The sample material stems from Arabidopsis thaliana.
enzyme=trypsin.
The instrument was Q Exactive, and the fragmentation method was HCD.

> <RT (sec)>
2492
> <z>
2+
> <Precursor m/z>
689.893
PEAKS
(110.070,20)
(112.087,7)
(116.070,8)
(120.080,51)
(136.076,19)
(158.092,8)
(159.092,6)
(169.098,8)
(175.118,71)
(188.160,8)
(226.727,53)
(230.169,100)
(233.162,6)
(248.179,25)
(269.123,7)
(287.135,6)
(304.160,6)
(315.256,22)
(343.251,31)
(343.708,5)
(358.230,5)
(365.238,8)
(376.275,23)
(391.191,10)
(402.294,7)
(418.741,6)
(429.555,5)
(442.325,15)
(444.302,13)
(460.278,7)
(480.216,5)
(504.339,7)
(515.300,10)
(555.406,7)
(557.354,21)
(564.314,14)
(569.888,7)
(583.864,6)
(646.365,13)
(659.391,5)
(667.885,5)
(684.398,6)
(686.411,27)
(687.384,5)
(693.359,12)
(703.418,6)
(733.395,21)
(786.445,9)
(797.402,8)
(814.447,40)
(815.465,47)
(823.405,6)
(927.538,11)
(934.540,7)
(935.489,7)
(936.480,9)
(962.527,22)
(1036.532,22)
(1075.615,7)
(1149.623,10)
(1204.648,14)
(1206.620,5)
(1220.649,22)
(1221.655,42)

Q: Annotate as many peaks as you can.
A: y1 at 175.118; y2 at 304.160; y4 at 564.314; y5 at 693.359; y7 at 935.489; y8 at 1036.532; b1 at 343.251; b2 at 444.302; b4 at 686.411; b5 at 815.465; b6 at 962.527; b7 at 1075.615; b8 at 1204.648; y1-NH3 at 158.092; y2-NH3 at 287.135; a1 at 315.256; a6 at 934.540; R-NH3 immonium at 112.087; F immonium at 120.080; whole tag at 230.169

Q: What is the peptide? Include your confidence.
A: (+229.16)-LTLEEFLER, probability 90%
Probably co-isolated: (+229.16)-LVDEQIMNVGFISM(+15.99)AR/3 at m/z 690.03, with b2 at 442.325; y4 at 480.216; b3 at 557.354; y7 at 797.402; b5 at 814.447; b6 at 927.538